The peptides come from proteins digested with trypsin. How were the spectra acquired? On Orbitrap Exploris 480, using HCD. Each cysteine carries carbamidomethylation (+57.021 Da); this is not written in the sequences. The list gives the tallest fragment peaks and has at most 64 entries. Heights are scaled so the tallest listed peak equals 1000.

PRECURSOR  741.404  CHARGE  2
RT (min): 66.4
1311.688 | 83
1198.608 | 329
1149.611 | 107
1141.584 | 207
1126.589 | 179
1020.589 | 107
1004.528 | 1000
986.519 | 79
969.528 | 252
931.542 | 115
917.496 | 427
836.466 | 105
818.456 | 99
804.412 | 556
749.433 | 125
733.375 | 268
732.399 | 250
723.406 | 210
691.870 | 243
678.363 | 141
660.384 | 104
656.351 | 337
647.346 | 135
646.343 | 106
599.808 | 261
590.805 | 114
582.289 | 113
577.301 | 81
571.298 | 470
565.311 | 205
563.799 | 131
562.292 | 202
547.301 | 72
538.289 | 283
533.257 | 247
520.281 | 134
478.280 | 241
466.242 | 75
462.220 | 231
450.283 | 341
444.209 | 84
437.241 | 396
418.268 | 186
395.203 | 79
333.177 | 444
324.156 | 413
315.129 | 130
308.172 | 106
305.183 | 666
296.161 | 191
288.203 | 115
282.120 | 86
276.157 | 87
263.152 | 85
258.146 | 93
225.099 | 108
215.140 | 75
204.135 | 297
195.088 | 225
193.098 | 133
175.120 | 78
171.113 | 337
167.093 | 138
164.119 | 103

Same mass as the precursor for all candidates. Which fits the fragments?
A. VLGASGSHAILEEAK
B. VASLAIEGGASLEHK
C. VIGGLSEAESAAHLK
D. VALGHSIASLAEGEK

(D)
Matching b and y ions: 3 for A, 6 for B, 2 for C and 22 for D.

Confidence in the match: confident
Assigned peaks: 167.093 [internal-GH-CO] | 171.113 [b2] | 195.088 [internal-GH] | 225.099 [internal-HS] | 258.146 [y2-H2O] | 276.157 [y2] | 282.120 [internal-GHS] | 308.172 [internal-LGH] | 333.177 [y3] | 395.203 [internal-LGHS] | 444.209 [y4-H2O] | 450.283 [a5] | 462.220 [y4] | 478.280 [b5] | 533.257 [y5] | 547.301 [b6-H2O] | 562.292 [y11-H2O(2+)] | 565.311 [b6] | 571.298 [y11(2+)] | 590.805 [y12-H2O(2+)] | 599.808 [y12(2+)] | 646.343 [y6] | 647.346 [y13-H2O(2+)] | 656.351 [y13(2+)] | 660.384 [b7-H2O] | 691.870 [y14(2+)] | 732.399 [prec-H2O(2+)] | 733.375 [y7] | 749.433 [b8] | 804.412 [y8] | 818.456 [b9-H2O] | 836.466 [b9] | 917.496 [y9] | 931.542 [b10-H2O] | 986.519 [y10-H2O] | 1004.528 [y10] | 1020.589 [b11] | 1141.584 [y11] | 1198.608 [y12] | 1311.688 [y13]